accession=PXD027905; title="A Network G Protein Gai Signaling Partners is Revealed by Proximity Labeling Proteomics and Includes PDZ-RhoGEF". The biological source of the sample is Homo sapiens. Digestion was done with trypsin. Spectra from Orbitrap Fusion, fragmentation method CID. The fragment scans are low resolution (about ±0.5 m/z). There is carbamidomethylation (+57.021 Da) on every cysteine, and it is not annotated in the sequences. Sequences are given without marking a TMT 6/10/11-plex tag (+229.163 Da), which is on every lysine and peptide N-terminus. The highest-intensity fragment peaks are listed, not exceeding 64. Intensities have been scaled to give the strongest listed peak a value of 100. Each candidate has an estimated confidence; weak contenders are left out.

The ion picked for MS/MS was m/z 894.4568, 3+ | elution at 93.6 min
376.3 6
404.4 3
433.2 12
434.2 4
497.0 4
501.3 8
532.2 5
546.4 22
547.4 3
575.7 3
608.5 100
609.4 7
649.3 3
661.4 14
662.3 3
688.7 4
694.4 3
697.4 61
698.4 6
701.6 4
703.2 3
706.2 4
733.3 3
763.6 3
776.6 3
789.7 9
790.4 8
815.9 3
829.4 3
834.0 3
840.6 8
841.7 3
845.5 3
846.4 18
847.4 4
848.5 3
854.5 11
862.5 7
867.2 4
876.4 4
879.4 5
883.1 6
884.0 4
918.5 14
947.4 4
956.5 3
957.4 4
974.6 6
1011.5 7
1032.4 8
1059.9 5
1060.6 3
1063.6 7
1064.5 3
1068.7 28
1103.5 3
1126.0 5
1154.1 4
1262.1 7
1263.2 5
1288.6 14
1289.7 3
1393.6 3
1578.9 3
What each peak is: 376.3: y1 | 433.2: y2 | 434.2: y2 13C | 501.3: b2 | 532.2: b8++ | 546.4: y3 | 547.4: y3 13C | 661.4: y4 | 662.3: y4 13C | 697.4: b11++ | 789.7: b13++ or y5 | 846.4: y6 | 847.4: y6 13C | 854.5: b14++ | 956.5: y7-H2O | 1063.6: b8 | 1064.5: b8 13C | 1068.7: b18++ | 1103.5: y8 | 1288.6: y10 | 1289.7: y10 13C | 1393.6: b11
Assignment: RDSLGAYASQDANEQGQDLGK (confident, 99%)
Mods: only the fixed ones; Formula: C106[13C]8H183N31[15N]2O41; Calculated mass: 2680.3458 Da; Precursor error: +1.0 ppm; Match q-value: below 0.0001; Source protein: 182 kDa tankyrase-1-binding protein (TNKS1BP1, Q9C0C2); Residues: 891-911; Protein's organism: Homo sapiens; Neutral mass: 2680.349 Da; Order not fixed by the main ion series: R1-D2, S3-A8, S9-D11, A12-N13, G16-Q17